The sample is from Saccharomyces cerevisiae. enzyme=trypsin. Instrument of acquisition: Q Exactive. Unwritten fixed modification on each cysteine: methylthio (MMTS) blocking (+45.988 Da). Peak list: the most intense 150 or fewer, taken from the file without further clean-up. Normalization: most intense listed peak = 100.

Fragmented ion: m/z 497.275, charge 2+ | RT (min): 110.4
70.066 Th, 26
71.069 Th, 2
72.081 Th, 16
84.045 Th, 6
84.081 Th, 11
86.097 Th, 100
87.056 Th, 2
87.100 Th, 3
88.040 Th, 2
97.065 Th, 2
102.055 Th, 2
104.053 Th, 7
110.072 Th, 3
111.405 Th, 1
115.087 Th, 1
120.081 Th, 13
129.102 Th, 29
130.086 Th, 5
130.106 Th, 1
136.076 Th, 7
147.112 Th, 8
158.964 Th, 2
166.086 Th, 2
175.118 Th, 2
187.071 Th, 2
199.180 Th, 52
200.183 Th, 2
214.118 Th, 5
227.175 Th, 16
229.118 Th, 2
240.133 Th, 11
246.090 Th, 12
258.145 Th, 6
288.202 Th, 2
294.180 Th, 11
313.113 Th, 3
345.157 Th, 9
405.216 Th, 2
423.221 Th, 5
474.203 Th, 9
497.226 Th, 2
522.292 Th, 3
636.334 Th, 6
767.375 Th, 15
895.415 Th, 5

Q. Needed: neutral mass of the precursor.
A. It comes to 992.535 Da, via (m/z − 1.00728) × 2.

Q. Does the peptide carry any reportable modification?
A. Modifications to report: none.

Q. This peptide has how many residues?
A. The peptide has 8 residues.

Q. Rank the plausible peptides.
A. LIMNVEKF (confident, 99%)

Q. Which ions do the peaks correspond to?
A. 72.081: immonium V, 84.045: immonium E-H2O, 84.081: immonium K-NH3, 86.097: immonium L/I, 87.056: immonium N, 87.100: immonium L/I isotope, 102.055: immonium E, 104.053: immonium M, 120.081: immonium F, 166.086: y1, 199.180: a2, 200.183: a2 isotope, 214.118: NV internal, 227.175: b2, 229.118: VE internal, 240.133: EK-H2O internal, 246.090: MN internal, 258.145: EK internal, 294.180: y2, 345.157: MNV internal, 405.216: y3-H2O, 423.221: y3, 474.203: MNVE internal, 522.292: y4, 636.334: y5, 767.375: y6

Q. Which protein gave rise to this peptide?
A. Putative uncharacterized protein YBL068W-A (YBL068W-A, P0C5L1), residues 71 to 78; it is shared, with other genes numbering 1.

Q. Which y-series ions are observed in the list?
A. y1, y2, y3, y4, y5 and y6.